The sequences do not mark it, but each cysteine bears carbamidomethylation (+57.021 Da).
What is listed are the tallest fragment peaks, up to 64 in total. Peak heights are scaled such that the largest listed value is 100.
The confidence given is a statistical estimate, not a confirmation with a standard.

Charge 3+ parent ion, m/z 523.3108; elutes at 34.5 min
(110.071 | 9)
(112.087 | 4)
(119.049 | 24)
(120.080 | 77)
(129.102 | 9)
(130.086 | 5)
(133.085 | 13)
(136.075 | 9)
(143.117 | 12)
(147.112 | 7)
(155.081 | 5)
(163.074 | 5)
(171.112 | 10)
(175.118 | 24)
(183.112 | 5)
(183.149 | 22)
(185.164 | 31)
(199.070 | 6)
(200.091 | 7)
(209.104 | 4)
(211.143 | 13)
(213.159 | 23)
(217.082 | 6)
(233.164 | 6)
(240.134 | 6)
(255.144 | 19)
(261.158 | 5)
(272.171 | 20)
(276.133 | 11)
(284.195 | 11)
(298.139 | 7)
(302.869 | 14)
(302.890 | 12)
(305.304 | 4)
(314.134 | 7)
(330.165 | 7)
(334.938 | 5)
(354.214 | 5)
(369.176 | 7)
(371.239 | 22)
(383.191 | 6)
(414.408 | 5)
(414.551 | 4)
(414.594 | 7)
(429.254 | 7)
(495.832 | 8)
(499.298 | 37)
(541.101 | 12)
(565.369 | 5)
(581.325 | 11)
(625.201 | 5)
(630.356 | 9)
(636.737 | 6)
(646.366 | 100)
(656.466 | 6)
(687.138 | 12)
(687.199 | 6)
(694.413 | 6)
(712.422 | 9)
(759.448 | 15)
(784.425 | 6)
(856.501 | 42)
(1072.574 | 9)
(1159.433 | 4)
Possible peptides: {"VLLGLSEPIFQVPR": "secure"}
Modifications: none | Explained intensity: 68% | Protein: Mitofusin-1 (Mfn1, Q811U4) | Taxon: Mus musculus | Residues the ladder does not order: V1-L2, L3-L5, S6-E7
Fragment ions:
(110.071 | 9) "unassigned"
(112.087 | 4) "immonium R-NH3"
(119.049 | 24) "unassigned"
(120.080 | 77) "immonium F"
(129.102 | 9) "unassigned"
(130.086 | 5) "unassigned"
(133.085 | 13) "unassigned"
(136.075 | 9) "unassigned"
(143.117 | 12) "int LG-CO"
(147.112 | 7) "unassigned"
(155.081 | 5) "unassigned"
(163.074 | 5) "unassigned"
(171.112 | 10) "int LG"
(175.118 | 24) "y1"
(183.112 | 5) "unassigned"
(183.149 | 22) "int PI-CO"
(185.164 | 31) "a2"
(199.070 | 6) "int SE-H2O"
(200.091 | 7) "unassigned"
(209.104 | 4) "unassigned"
(211.143 | 13) "int PI"
(213.159 | 23) "b2"
(217.082 | 6) "int SE"
(233.164 | 6) "int IF-CO"
(240.134 | 6) "unassigned"
(255.144 | 19) "y2-NH3"
(261.158 | 5) "int IF"
(272.171 | 20) "y2"
(276.133 | 11) "int FQ"
(284.195 | 11) "int LLG"
(298.139 | 7) "unassigned"
(302.869 | 14) "unassigned"
(302.890 | 12) "unassigned"
(305.304 | 4) "unassigned"
(314.134 | 7) "int SEP"
(330.165 | 7) "int LSE"
(334.938 | 5) "unassigned"
(354.214 | 5) "y3-NH3"
(369.176 | 7) "unassigned"
(371.239 | 22) "y3"
(383.191 | 6) "unassigned"
(414.408 | 5) "unassigned"
(414.551 | 4) "unassigned"
(414.594 | 7) "unassigned"
(429.254 | 7) "unassigned"
(495.832 | 8) "unassigned"
(499.298 | 37) "y4"
(541.101 | 12) "unassigned"
(565.369 | 5) "b6-H2O"
(581.325 | 11) "unassigned"
(625.201 | 5) "unassigned"
(630.356 | 9) "unassigned"
(636.737 | 6) "unassigned"
(646.366 | 100) "y5"
(656.466 | 6) "unassigned"
(687.138 | 12) "unassigned"
(687.199 | 6) "unassigned"
(694.413 | 6) "b7-H2O"
(712.422 | 9) "b7"
(759.448 | 15) "y6"
(784.425 | 6) "unassigned"
(856.501 | 42) "y7"
(1072.574 | 9) "y9"
(1159.433 | 4) "unassigned"

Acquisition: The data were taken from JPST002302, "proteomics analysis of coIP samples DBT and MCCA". This sample is of Mus musculus origin. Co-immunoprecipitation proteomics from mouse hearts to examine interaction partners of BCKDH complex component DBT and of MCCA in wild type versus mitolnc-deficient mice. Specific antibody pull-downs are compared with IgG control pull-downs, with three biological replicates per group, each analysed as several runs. Sample details: genotype: wild type; treatment: anti-MCCA antibody pull-down. Digestion of the proteins employed trypsin. Instrument: Q Exactive, HCD.